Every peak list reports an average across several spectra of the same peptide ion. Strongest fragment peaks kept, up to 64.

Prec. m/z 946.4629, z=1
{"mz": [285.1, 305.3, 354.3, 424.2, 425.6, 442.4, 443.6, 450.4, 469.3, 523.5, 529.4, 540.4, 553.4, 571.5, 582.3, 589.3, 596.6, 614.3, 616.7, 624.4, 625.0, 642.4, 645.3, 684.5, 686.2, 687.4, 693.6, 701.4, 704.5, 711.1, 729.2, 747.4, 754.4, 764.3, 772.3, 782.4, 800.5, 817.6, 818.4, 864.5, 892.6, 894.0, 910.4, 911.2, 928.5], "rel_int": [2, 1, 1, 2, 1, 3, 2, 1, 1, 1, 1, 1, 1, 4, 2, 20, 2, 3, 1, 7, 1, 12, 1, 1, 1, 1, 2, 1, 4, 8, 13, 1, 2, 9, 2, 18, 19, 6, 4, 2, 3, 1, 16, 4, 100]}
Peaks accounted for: 442.4 is y4, 589.3 is y5, 704.5 is y6, 817.6 is y7, 642.4 is b5, 800.5 is b7, 624.4 is b5-18, 782.4 is b7-18, 928.5 is precursor-18
Top candidate: EIDFHSAK
Reliability: 0.99
Other candidates: none found
Modified residues: none
Chemical formula: C42H63N11O14
Protein match: Galactose/methyl galactoside import ATP-binding protein MglA (mglA, P0AAG8)
Location: 76-83
Taxon: Escherichia coli

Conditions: Derived from Escherichia coli. The technique used to fragment the peptides was CID. Fragments were measured at unit resolution, so match them within 0.5 m/z.